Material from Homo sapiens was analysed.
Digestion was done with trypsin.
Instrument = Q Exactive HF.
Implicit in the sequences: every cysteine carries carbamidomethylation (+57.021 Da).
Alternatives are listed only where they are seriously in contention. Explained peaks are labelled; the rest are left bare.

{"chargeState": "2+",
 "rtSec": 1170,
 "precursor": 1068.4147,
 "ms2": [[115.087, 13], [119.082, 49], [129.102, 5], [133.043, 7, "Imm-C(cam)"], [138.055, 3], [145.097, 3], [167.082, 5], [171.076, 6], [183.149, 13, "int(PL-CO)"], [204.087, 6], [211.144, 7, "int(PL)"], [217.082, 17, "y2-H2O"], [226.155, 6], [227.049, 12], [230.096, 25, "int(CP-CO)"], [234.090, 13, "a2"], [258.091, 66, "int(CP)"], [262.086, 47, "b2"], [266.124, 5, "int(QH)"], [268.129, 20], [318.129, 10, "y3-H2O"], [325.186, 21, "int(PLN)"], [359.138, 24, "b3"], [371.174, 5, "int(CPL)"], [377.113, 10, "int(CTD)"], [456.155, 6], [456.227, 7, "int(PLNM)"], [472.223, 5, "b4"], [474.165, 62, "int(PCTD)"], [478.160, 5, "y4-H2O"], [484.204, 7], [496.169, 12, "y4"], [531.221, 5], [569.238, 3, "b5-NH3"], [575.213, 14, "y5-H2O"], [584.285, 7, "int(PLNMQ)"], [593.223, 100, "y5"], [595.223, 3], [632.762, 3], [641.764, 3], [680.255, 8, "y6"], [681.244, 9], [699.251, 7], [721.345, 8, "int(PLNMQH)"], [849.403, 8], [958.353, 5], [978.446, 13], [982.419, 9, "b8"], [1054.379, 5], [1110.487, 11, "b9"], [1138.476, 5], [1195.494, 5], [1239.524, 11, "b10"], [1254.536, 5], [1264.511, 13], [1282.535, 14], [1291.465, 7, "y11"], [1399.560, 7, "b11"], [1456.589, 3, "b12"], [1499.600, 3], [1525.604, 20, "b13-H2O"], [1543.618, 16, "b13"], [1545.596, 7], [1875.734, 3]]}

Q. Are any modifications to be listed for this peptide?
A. No reportable modification.

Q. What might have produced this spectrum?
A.
#1 TCPLNMQHQECGSPCTDT (confidence 99%)

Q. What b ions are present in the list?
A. b2, b3, b4, b8, b9, b10, b11, b12 and b13.

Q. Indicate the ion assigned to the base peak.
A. That's y5 at m/z 593.223, in other words the last 5 residues (PCTDT), charge 1+.

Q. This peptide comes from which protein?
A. Mucin-5B (MUC5B, Q9HC84), residues 328 to 345.

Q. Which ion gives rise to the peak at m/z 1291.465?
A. m/z 1291.465: y11, the last 11 residues (HQECGSPCTDT), charge 1+.